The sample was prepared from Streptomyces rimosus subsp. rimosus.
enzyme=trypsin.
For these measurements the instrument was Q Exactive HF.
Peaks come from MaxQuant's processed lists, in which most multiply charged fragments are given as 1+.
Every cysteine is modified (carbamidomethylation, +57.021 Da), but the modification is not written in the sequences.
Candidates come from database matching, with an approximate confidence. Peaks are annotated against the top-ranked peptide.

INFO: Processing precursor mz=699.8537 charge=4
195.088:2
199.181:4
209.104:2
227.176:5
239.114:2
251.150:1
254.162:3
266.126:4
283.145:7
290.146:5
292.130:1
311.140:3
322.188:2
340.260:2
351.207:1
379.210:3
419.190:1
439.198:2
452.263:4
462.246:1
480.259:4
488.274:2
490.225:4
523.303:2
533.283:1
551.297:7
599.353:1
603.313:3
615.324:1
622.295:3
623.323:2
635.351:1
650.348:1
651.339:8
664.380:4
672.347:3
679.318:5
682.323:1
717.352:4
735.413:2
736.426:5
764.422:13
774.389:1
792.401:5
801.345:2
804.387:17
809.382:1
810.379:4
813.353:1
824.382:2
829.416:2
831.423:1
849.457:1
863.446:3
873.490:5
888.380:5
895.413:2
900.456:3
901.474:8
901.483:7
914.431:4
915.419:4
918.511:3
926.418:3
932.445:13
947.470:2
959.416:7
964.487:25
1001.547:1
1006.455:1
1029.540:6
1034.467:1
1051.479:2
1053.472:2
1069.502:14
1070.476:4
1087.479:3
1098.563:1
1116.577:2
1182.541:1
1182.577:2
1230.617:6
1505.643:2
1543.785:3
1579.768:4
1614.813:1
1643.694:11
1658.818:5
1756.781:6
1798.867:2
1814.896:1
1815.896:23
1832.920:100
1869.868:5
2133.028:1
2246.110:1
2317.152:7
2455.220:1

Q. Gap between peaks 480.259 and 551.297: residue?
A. Here the gap is 71.038, a match for alanine (A) with its residue mass of 71.037.

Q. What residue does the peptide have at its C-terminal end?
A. Arginine [R].

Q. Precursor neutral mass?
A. Multiplying (m/z − 1.00728) by 4 gives a neutral mass of 2795.386 Da.

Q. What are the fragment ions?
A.
  290.15 y2 +DR
  419.19 y3 +E
  490.23 y4 +A
  603.31 y5 +L
  717.35 y6 +N
  804.39 y7 +S
  932.45 y8 +Q
  1069.50 y9 +H
  1182.58 y10 +I
  1579.77 y13 +PHY
  1832.92 y15 +PR
  2133.03 y18 +AND
  2246.11 y19 +L
  2317.15 y20 +A
  480.26 b5
  551.30 b6 +A
  664.38 b7 +L
  735.41 b8 +A
  849.46 b9 +N
  964.49 b10 +D
  1614.81 b15
  914.43 y8-H2O
  915.42 y8-NH3
  1814.90 y15-H2O
  1815.90 y15-NH3
  462.25 b5-H2O
  533.28 b6-H2O
  947.47 b10-NH3
  452.26 a5
  523.30 a6
  195.09 int GH
  209.10 int HA
  251.15 int IH
  254.16 int PR
  266.13 int HQ
  322.19 int HAL
  379.21 int IHQ
  488.27 int PRPH
  651.34 int PRPHY
  764.42 int PRPHYI

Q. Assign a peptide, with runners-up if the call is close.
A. TALGHALANDPRPHYIHQSNLAEDR, 99%

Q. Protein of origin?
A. Secreted protein (SRIMR7_30095, A0ABY3Z7W2), residues 571 to 595.

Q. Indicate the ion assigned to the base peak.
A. m/z 1832.920 represents y15, namely the last 15 residues (PRPHYIHQSNLAEDR), charge 1+.

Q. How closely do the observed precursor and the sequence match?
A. The error is +0.2 ppm, given a calculated m/z of 699.8536.